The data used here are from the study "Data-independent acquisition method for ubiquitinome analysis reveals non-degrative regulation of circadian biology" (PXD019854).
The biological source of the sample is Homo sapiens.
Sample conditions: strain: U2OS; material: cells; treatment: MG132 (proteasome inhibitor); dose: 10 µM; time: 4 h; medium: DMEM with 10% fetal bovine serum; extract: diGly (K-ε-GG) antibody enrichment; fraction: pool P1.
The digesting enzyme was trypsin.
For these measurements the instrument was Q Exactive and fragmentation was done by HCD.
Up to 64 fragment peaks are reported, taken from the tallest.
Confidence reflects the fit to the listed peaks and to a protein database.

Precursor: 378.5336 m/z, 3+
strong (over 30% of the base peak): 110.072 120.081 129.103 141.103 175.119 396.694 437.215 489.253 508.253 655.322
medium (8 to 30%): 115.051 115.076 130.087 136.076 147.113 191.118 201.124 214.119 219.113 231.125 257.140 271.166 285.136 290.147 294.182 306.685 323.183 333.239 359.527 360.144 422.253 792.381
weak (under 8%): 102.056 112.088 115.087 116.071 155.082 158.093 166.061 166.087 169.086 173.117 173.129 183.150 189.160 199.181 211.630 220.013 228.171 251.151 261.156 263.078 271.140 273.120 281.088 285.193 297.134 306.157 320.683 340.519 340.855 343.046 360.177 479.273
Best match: VK(gg)HFAFDR
ID confidence: almost certain
Modifications: a diglycine remnant of ubiquitin on K2
Theoretical neutral mass: 1132.5778 Da
Error: +1.1 ppm
Bonds covered: 6 of 7
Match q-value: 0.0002
Protein's organism: Homo sapiens
Measured neutral mass: 1132.579 Da
Order not shown by the fragments: V1-K2
Peaks accounted for:
H immonium: 110.072
R-NH3 immonium: 112.088
F immonium: 120.081
y1-NH3: 158.093
y1: 175.119
y3++: 219.113
HF-CO internal: 257.140
y2-NH3: 273.120
HF internal: 285.136
y2: 290.147
y6++: 396.694
y3: 437.215
b3: 479.273
y4: 508.253
y5: 655.322
y6: 792.381